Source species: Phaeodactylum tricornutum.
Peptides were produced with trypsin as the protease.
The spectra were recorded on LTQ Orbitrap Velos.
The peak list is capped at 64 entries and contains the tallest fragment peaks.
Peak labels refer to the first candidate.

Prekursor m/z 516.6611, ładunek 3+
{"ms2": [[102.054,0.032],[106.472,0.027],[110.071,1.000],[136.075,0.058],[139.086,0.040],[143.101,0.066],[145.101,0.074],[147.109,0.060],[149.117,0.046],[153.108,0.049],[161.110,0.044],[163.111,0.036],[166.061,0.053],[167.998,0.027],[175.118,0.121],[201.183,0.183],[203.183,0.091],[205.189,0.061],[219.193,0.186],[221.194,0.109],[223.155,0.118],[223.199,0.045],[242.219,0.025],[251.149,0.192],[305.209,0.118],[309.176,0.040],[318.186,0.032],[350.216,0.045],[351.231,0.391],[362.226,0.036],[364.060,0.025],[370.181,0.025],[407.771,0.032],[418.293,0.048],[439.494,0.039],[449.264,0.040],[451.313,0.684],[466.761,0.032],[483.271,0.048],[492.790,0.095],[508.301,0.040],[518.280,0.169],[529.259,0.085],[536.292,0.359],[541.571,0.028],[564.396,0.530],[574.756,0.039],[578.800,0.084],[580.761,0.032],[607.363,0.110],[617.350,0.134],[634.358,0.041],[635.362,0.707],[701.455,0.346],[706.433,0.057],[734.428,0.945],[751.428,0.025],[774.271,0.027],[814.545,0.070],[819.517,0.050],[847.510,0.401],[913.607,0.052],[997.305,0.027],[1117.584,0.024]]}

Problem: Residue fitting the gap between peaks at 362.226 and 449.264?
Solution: Delta = 87.038; match: serine (S) (residue mass 87.032).

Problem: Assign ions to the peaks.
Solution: 451.31 y1 +K[+304.2054]; 564.40 y2 +L; 701.46 y3 +H; 351.23 y3(2+); 814.55 y4 +I; 407.77 y4(2+); 913.61 y5 +V; 362.23 b1 +[+304.2054]-G; 449.26 b2 +S; 536.29 b3 +S; 635.36 b4 +V; 734.43 b5 +V; 847.51 b6 +I; 492.79 b7(2+) +H; 518.28 b3-18; 617.35 b4-18; 508.30 a3; 607.36 a4; 706.43 a5; 819.52 a6; 223.16 int(IH-28); 251.15 int(IH); 350.22 int(VIH); 110.07 imm. H; 305.21 tag ion

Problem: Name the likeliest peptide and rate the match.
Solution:
#1 [+304.2054]-GSSVVIHLK[+304.2054] - 0.99

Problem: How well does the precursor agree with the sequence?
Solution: Error -2.7 ppm vs. calculated m/z 516.6625.

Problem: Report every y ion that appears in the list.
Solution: y1, y2, y3, y4 and y5.

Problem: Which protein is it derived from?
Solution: Heat shock protein 90 (PTTT1_LOCUS43166, A0A8J9X8K3), residues 267 to 275.